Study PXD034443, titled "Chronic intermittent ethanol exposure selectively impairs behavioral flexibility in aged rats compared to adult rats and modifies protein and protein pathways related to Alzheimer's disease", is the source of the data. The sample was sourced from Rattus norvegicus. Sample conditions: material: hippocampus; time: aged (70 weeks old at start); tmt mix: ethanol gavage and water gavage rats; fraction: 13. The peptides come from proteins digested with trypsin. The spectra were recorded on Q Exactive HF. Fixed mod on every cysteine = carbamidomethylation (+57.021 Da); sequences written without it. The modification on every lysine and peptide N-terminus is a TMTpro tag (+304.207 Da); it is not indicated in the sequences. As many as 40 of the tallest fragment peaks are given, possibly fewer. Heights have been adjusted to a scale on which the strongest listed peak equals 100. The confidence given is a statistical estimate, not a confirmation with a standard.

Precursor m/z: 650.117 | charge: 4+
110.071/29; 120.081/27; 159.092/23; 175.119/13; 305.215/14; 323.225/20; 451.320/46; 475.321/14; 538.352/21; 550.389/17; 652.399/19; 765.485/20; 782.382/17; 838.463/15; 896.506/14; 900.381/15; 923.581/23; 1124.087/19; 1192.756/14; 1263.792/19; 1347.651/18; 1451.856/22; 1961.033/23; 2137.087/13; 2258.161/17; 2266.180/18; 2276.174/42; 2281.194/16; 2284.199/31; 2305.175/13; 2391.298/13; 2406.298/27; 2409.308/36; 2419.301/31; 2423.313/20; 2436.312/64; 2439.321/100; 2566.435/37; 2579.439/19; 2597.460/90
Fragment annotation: parent+ (2597.460) | y1+ (451.320) | b14+ (1961.033) | b3+ (923.581) | b9+ (1451.856) | y2+ (538.352) | b7+ (1263.792) | whole tag (305.215) | b6+ (1192.756)
Match: KADIGVAMGIVGSDVSK and a calcium ion in place of two protons (+37.947 Da), position not fixed by the fragments (toss-up, 40%)
Observed mass: 2596.439 Da